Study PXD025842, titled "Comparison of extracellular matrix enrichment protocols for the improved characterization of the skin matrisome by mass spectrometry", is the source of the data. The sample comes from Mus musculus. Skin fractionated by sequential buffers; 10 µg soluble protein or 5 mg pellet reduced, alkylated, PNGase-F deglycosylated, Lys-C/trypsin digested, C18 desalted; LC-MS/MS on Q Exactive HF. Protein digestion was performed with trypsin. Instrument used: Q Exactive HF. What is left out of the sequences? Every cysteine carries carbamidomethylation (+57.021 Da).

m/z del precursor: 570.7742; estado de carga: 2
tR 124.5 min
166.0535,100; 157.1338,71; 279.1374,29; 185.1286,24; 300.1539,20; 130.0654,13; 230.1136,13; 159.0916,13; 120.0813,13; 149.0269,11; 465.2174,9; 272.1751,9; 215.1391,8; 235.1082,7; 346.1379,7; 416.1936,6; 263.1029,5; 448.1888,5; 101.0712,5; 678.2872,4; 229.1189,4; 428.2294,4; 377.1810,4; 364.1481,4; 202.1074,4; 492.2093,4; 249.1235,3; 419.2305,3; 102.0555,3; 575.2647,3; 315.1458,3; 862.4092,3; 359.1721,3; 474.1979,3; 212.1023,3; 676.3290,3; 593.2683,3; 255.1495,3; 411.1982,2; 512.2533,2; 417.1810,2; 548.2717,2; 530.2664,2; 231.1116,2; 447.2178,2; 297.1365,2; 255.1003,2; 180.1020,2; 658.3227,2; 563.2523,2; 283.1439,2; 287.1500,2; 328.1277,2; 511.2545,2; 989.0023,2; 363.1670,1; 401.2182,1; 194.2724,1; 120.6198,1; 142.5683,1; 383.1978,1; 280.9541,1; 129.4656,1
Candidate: ALDFTQWLM[Oxidation] 0.99
Calculated mass: 1139.5321 Da; Precursor error: +1.5 ppm; Backbone bonds with an ion: 6 of 8; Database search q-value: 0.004; Protein match: Sarcoplasmic/endoplasmic reticulum calcium ATPase 1 (Atp2a1, Q8R429); Protein's organism: Mus musculus; Observed mass: 1139.534 Da; Order not shown by the fragments: A1-L2, F4-T5
Labelled peaks: 101.07 imm Q, 102.06 y1-CH4SO, 120.08 imm F, 157.13 a2, 159.09 imm W, 166.05 y1, 185.13 b2, 212.10 TQ-H2O internal, 215.14 y2-CH4SO, 229.12 LD internal, 230.11 TQ internal, 231.11 FT-H2O internal, 235.11 DF-CO internal, 249.12 FT internal, 263.10 DF internal, 279.14 y2, 287.15 QW-CO internal, 300.15 b3, 315.15 QW internal, 346.14 DFT-H2O internal, 359.17 FTQ-H2O internal, 364.15 DFT internal, 377.18 FTQ internal, 401.22 y3-CH4SO, 416.19 TQW internal, 428.23 QWL internal, 465.22 y3, 492.21 DFTQ internal, 530.27 b5-H2O, 548.27 b5, 575.26 y4-H2O, 658.32 b6-H2O, 676.33 b6, 862.41 b7